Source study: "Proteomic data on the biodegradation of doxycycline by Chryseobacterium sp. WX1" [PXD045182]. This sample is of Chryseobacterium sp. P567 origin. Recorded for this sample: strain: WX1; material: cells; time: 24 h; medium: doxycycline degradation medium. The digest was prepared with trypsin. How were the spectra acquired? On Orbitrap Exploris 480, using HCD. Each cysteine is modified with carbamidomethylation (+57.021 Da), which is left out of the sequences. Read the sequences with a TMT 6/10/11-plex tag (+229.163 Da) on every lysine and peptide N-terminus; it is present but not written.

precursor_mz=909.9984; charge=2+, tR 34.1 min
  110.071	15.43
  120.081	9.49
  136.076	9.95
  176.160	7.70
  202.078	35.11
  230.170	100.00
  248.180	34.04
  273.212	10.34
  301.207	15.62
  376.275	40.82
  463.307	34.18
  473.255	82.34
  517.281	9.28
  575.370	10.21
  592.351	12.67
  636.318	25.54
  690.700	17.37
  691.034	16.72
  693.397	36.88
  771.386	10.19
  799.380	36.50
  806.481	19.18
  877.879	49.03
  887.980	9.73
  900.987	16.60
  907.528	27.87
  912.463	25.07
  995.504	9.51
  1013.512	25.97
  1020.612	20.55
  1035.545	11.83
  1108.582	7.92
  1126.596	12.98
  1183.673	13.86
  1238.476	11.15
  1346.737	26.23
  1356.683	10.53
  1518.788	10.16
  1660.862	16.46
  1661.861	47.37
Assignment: AGDYYLTITESK (99%)
Calculated monoisotopic mass: 1817.9817 Da
Mass error: +0.3 ppm
Intensity explained: 68%
Measured neutral mass: 1817.982 Da
Stretches of unproven order: G2-D3
Identified fragments: 376.275 is y(1) | 463.307 is y(2) | 592.351 is y(3) | 693.397 is y(4) | 806.481 is y(5) | 907.528 is y(6) | 1020.612 is y(7) | 1183.673 is y(8) | 1346.737 is y(9) | 1518.788 is y(11) | 301.207 is b(1) | 473.255 is b(3) | 636.318 is b(4) | 799.380 is b(5) | 912.463 is b(6) | 1013.512 is b(7) | 1126.596 is b(8) | 1356.683 is b(10) | 995.504 is b(7)-18 | 1108.582 is b(8)-18 | 273.212 is a(1) | 771.386 is a(5) | 900.987 is precursor-18^2+ | 136.076 is immonium Y | 230.170 is whole tag